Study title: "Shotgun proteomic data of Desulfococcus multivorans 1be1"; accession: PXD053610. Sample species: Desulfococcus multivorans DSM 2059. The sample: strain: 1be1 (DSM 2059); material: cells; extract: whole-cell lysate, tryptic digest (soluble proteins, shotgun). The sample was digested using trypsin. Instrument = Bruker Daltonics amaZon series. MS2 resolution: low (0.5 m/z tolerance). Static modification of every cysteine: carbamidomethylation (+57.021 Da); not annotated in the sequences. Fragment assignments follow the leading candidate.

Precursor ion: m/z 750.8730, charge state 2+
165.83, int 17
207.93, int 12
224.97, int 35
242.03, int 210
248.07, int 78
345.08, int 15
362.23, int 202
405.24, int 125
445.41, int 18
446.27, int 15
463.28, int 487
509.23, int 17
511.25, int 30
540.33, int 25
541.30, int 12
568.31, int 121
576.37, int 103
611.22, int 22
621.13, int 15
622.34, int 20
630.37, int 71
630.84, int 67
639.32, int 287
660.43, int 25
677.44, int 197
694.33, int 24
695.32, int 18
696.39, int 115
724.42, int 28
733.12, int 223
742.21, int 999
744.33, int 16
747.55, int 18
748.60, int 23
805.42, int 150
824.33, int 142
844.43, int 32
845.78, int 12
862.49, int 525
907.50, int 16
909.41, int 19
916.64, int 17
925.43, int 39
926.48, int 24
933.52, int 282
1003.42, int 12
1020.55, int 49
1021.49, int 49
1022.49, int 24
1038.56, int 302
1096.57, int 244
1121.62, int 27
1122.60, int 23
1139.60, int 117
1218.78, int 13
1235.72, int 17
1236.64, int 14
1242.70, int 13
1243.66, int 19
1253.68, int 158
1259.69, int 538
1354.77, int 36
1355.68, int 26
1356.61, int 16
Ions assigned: 742.21 is parent-H2O++, 1259.69 is y11, 862.49 is y8, 463.28 is y4, 1038.56 is b9, 639.32 is b5, 933.52 is y9, 1096.57 is y10, 242.03 is b2, 362.23 is y3, 677.44 is y6, 1253.68 is b11, 805.42 is y7, 824.33 is b7, 405.24 is b3, 568.31 is b4, 1139.60 is b10, 696.39 is b6, 576.37 is y5, 248.07 is y2, 630.37 is y11++, 1021.49 is b9-NH3, 1020.55 is b9-H2O, 925.43 is b8, 1354.77 is b12, 844.43 is y8-H2O, 1121.62 is b10-H2O, 1355.68 is b12 isotope, 540.33 is a4, 660.43 is y6-NH3, 694.33 is y12++, 926.48 is b8 isotope, 1022.49 is b9-NH3 isotope, 611.22 is a5, 622.34 is b5-NH3, 907.50 is b8-H2O
Proposed sequence: IQYYAGQTLTNTK
Confidence: very high
PTMs: none | Formula: C67H105N17O22 | Calculated mass: 1499.7620 Da | Cleavages seen: 12 of 12 | Precursor neutral mass: 1499.731 Da